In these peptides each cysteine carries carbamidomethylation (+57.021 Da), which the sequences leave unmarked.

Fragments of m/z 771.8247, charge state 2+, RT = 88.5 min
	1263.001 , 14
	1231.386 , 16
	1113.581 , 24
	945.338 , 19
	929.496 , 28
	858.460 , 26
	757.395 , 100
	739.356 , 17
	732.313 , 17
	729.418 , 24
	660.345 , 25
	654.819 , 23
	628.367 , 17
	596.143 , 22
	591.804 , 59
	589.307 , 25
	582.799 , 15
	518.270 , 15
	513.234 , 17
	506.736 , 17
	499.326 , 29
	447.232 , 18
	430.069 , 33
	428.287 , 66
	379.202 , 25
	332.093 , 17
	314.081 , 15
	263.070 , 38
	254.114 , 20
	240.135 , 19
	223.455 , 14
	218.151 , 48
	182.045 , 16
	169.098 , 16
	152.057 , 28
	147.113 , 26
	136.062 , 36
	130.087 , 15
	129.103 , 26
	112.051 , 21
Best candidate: DM[+15.9949]S[+79.9663]PSAETEAPLAK
Est. probability: 0.99
Also possible: none found
Modified residues: oxidation on M2 and phosphorylation on S3 | Mass error: +1.8 ppm | Share of listed intensity explained: 49% | Protein's organism: Mus musculus | Order not shown by the fragments: D1-M2, P4-S5, P11-L12
Matched peaks: 147.113 y1 +K, 218.151 y2 +A, 428.287 y4 +PL, 499.326 y5 +A, 628.367 y6 +E, 729.418 y7 +T, 858.460 y8 +E, 929.496 y9 +A, 1113.581 y11 +PS, 263.070 b2 +DM[+15.9949], 430.069 b3 +S[+79.9663], 129.103 y1-H2O, 130.087 y1-NH3, 591.804 y12-H3PO4^2, 332.093 b3-H3PO4, 596.143 b5-H2O, 169.098 int. AP

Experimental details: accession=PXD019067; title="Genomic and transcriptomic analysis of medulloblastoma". Sample origin: Mus musculus. Sample details: material: cerebellar neural progenitor cells (primary culture); extract: phosphopeptides. Protease used: trypsin. The peptides were measured on LTQ Orbitrap Elite.